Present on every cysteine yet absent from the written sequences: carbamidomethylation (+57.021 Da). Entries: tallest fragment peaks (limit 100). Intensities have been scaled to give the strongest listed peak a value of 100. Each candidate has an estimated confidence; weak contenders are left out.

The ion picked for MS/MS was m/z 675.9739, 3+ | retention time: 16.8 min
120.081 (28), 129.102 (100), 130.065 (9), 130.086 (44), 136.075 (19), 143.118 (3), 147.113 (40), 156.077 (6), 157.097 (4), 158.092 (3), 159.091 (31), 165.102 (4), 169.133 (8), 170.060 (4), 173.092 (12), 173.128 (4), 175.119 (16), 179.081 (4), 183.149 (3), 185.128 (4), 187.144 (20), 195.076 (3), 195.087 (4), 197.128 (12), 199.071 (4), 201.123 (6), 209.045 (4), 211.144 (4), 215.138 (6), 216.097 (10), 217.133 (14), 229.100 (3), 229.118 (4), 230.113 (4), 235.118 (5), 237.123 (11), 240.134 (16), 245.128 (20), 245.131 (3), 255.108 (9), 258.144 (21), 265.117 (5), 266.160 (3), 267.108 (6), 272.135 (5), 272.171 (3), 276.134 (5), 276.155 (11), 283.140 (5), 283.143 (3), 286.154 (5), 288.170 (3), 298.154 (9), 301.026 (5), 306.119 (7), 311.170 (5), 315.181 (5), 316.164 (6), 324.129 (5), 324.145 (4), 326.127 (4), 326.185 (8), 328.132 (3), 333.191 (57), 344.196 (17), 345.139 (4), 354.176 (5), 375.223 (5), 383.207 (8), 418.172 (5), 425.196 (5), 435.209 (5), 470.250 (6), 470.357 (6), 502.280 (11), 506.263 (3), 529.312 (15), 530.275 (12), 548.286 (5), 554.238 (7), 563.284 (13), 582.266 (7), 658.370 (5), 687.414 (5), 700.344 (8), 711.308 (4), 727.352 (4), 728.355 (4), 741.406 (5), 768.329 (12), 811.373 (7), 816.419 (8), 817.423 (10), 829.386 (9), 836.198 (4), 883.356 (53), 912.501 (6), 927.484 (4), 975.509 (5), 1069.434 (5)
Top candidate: DRYFEGDWKEHGMVEK (99%)
Mods: none | Chemical formula: C90H128N24O28S | Calculated monoisotopic mass: 2024.9051 Da | Error: -2.6 ppm | Share of listed intensity explained: 46% | Backbone bonds with an ion: 13 of 15 | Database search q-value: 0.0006 | Organism: Kuenenia stuttgartiensis
Labelled peaks: 120.081 -> imm(F), 129.102 -> y1-H2O, 130.086 -> y1-NH3, 136.075 -> imm(Y), 147.113 -> y1, 159.091 -> imm(W), 255.108 -> b2-NH3, 258.144 -> y2-H2O, 272.135 -> b2, 276.155 -> y2, 306.119 -> EHG-H2O internal, 324.129 -> EHG internal, 326.127 -> HGM internal, 375.223 -> y3, 418.172 -> b3-NH3, 425.196 -> HGMV internal, 506.263 -> y4, 563.284 -> y5, 582.266 -> b4, 700.344 -> y6, 711.308 -> b5, 768.329 -> b6, 811.373 -> y7-H2O, 829.386 -> y7, 883.356 -> b7, 1069.434 -> b8

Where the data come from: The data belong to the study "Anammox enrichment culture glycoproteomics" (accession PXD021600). Species in the dataset: Candidatus Kuenenia stuttgartensis and Candidatus Brocadia sapporoensis. The sample: material: enrichment culture biomass. Protein cleavage by trypsin. MS2 spectra: HCD, acquired on Q Exactive.